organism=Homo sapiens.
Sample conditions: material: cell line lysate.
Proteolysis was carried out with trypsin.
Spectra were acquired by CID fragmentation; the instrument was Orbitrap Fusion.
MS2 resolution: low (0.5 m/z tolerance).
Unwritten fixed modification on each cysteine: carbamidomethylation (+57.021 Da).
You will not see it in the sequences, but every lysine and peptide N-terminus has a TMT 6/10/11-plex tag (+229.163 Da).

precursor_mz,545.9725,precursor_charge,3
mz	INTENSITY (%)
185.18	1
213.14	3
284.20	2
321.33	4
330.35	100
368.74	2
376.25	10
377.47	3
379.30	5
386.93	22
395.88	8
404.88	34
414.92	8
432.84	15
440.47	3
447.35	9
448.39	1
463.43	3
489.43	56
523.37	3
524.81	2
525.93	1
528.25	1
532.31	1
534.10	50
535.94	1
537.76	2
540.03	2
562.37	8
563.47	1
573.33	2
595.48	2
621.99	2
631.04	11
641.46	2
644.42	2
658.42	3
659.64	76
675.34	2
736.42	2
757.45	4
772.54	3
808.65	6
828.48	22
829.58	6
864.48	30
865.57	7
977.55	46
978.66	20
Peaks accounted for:
y1 376.25
y2 447.35
y3 562.37
y4(2+) 330.35
y5 772.54
y5(2+) 386.93
b3 573.33
b4 736.42
b5 864.48
b5(2+) 432.84
b6 977.55
b6(2+) 489.43
b7(2+) 537.76
b9(2+) 631.04
y7-H2O(2+) 523.37
b9-H2O(2+) 621.99
y2 13C 448.39
y3 13C 563.47
b5 13C 865.57
b6 13C 978.66
Peptide: VEDYQLPDAK
Estimated probability: 0.99
Elemental formula: C68[13C]8H120N14[15N]2O23
Theoretical neutral mass: 1634.8921 Da
Error: +2.2 ppm
Intensity explained: 58%
Protein's organism: Homo sapiens
Measured neutral mass: 1634.896 Da
Order taken from the database: V1-D3